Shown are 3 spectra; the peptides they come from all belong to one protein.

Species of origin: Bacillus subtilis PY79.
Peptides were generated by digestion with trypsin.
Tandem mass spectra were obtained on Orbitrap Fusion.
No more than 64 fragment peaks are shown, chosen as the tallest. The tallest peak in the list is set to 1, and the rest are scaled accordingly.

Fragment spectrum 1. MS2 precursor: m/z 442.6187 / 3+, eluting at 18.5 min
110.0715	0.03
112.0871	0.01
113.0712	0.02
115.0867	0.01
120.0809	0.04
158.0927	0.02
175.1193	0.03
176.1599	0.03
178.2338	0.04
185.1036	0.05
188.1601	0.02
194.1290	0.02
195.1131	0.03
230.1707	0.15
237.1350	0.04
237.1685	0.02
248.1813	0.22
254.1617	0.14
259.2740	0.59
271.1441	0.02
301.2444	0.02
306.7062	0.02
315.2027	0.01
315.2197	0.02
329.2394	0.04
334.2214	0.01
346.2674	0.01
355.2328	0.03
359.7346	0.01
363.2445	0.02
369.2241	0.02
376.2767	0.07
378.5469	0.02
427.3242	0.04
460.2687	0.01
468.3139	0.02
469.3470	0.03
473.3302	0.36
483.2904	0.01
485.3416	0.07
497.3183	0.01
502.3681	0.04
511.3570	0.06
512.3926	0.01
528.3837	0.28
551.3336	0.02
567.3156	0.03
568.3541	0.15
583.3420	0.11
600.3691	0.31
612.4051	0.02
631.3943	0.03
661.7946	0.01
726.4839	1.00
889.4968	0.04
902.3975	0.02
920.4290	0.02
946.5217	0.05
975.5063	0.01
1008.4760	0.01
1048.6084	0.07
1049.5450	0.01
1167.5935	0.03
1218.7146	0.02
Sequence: [TMT6plex]-VRDPRPK[TMT6plex] [confident]
Peak labels:
726.4839,y4
473.3302,y2
600.3691,b3
230.1707,whole tag
254.1617,PR internal
583.3420,b3-17
485.3416,b2
376.2767,y1
329.2394,b1
355.2328,y4-17(2+)
306.7062,y3-17(2+)
468.3139,b2-17
301.2444,a1
612.4051,y3-17
315.2197,y3(2+)
237.1685,y2(2+)
112.0871,imm. R-17

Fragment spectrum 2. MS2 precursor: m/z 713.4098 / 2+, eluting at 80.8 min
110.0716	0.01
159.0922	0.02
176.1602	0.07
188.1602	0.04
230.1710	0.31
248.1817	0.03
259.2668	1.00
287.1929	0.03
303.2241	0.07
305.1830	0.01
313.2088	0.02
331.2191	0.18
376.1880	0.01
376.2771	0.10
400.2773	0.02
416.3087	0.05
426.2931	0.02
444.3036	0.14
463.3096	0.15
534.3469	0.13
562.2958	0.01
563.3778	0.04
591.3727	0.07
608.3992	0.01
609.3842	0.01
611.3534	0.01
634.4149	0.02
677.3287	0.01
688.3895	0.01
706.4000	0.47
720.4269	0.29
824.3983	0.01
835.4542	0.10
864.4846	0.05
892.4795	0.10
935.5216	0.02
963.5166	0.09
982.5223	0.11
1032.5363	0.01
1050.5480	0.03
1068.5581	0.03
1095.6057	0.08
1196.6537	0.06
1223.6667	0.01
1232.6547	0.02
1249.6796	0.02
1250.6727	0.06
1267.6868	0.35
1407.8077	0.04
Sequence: [TMT6plex]-TLFDWASK[TMT6plex] [confident]
Peak labels:
706.4000,b4
230.1710,whole tag
720.4269,y4
331.2191,b1
463.3096,y2
444.3036,b2
534.3469,y3
982.5223,y6
835.4542,y5
376.2771,y1
892.4795,b5
963.5166,b6
1095.6057,y7
303.2241,a1
591.3727,b3
864.4846,a5
416.3087,a2
563.3778,a3
1050.5480,b7
426.2931,b2-18
159.0922,imm. W
935.5216,a6
376.1880,LFD internal
688.3895,b4-18
1032.5363,b7-18

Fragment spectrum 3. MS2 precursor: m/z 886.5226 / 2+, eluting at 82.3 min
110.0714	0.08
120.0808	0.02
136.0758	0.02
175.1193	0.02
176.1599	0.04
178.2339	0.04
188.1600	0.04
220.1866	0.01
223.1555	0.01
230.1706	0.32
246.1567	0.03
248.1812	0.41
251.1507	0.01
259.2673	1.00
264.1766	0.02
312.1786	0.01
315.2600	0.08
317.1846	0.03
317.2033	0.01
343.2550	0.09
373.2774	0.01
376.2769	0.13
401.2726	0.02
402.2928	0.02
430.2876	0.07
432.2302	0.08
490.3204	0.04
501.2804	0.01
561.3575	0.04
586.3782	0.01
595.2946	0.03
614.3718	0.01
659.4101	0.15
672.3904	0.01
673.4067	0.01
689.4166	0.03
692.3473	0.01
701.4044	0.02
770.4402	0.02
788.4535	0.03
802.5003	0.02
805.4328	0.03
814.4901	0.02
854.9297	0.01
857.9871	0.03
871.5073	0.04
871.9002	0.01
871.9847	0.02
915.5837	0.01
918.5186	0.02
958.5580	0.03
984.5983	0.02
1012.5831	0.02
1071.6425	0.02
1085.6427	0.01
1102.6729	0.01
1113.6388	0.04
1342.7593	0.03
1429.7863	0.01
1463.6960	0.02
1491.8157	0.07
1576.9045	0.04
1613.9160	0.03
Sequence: [TMT6plex]-LSPSSLGLEPWK[TMT6plex] [confident]
Peak labels:
230.1706,whole tag
659.4101,y3
376.2769,y1
343.2550,b1
315.2600,a1
430.2876,b2
871.5073,b7
1113.6388,b9
958.5580,y6
788.4535,y4
1342.7593,y10
701.4044,b5
984.5983,b8
814.4901,b6
402.2928,a2
770.4402,y4-18
1071.6425,y7
673.4067,a5
614.3718,b4
1085.6427,a9
586.3782,a4
1429.7863,y11

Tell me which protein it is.
Putative NAD(P)H nitroreductase YfkO (yfkO, O34475).

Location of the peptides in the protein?
LSPSSLGLEPWK (41-52), TLFDWASK (138-145), VRDPRPK (203-209).

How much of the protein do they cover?
Coverage 12% (27/221 residues).